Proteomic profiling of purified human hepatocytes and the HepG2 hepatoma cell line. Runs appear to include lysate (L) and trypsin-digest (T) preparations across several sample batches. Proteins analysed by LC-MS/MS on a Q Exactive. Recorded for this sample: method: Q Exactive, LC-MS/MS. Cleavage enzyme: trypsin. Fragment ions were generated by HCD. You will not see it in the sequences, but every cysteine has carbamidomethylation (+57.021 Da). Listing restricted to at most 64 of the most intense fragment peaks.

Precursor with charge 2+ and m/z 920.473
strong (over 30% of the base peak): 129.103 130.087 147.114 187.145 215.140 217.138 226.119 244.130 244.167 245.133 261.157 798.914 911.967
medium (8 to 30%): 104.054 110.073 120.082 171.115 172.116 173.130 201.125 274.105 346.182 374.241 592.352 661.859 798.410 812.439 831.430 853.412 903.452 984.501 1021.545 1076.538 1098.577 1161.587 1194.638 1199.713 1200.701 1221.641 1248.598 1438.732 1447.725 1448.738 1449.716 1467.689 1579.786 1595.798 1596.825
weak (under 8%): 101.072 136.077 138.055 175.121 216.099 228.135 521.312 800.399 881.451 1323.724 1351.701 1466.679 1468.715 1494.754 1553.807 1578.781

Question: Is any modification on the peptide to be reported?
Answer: No, none to report.

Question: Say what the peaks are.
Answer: Imm-M = 104.05, Imm-F = 120.08, y1-H2O = 129.10, y1-NH3 = 130.09, y1 = 147.11, internal TV-CO = 173.13, internal LT-CO = 187.15, internal TV = 201.13, internal LT = 215.14, a2 = 217.14, internal LN = 228.14, y2-NH3 = 244.13, b2 = 245.13, y2 = 261.16, internal TGD = 274.11, b3 = 346.18, y3 = 374.24, y4 = 521.31, y5 = 592.35, y12++ = 661.86, y15++ = 798.41, y15++ isotope = 798.91, parent-NH3++ = 911.97, y9 = 1021.55, b10 = 1076.54, b12 = 1248.60, y14 = 1494.75, y15-NH3 = 1578.78, b15 = 1579.79, y15 = 1595.80

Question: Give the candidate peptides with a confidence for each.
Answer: MLTGDTTVTRGDAFLNK (near certain)

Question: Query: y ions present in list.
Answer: y1, y2, y3, y4, y5, y9, y12, y14 and y15.

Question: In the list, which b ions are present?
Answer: b2, b3, b10, b12 and b15.